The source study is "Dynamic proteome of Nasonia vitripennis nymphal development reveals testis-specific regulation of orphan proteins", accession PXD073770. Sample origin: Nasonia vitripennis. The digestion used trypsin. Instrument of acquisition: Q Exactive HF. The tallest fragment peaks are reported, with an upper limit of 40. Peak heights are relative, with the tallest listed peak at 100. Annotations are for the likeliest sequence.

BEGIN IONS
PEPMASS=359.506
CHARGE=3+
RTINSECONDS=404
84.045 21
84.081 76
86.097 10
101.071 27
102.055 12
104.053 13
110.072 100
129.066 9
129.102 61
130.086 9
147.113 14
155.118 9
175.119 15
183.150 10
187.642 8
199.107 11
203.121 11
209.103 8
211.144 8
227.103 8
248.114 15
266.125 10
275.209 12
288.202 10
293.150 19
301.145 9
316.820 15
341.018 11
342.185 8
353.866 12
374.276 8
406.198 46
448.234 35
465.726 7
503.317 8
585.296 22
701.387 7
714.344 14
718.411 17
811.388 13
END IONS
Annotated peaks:
imm. H	110.072
y6(2+)	406.198
y3	448.234
a2	101.071
y4	585.296
imm. E-H2O	84.045
y4(2+)	293.150
b3-H2O	248.114
y7(3+)	316.820
y1	175.119
y6	811.388
imm. E	102.055
PE-CO internal	199.107
imm. L/I	86.097
b3	266.125
y2	288.202
b2	129.066
AH internal	209.103
PE internal	227.103
y7-H2O(2+)	465.726
Putative IDs:
- GAHPEHC(+57.02)IR (very high, 99%)
PTMs: carbamidomethylation on C7
Elemental formula: C44H69N17O13S
Share of listed intensity explained: 56%
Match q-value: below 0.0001
Source protein: N-acetylglucosamine-6-phosphate deacetylase (A0A7M7Q8L4)
Residues: 150-158
Residues the ladder does not order: G1-A2, P4-E5